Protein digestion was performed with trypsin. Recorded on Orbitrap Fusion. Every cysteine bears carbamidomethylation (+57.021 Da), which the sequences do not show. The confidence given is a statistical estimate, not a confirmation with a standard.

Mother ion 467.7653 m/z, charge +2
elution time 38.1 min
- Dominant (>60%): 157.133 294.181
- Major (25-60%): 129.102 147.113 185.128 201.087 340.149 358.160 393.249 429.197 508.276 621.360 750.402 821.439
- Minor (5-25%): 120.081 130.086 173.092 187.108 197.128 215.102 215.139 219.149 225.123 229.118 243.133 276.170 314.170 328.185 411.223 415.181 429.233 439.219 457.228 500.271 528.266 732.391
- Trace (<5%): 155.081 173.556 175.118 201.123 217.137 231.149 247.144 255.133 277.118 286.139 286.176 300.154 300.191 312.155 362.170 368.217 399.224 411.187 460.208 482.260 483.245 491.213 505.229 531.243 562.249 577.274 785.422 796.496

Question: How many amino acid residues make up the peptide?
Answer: A total of 8 residues.

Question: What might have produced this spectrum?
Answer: LAELDVFK (confident)

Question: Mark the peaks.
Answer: imm(F) at 120.081, y1-H2O at 129.102, y1-NH3 at 130.086, y1 at 147.113, a2 at 157.133, internal AE-CO at 173.092, b2 at 185.128, internal DV-CO at 187.108, internal AE at 201.087, internal LD-CO at 201.123, internal DV at 215.102, internal EL-CO at 215.139, internal VF-CO at 219.149, internal EL-H2O at 225.123, internal LD at 229.118, internal EL at 243.133, internal VF at 247.144, y2-H2O at 276.170, a3 at 286.176, y2 at 294.181, b3 at 314.170, internal LDV at 328.185, internal ELD-H2O at 340.149, internal ELD at 358.160, internal DVF at 362.170, y3 at 393.249, y7++ at 411.223, internal AELD at 429.197, internal ELDV at 457.228, y4 at 508.276, y5 at 621.360, y6-H2O at 732.391, y6 at 750.402, y7 at 821.439

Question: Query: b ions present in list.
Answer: b2 and b3.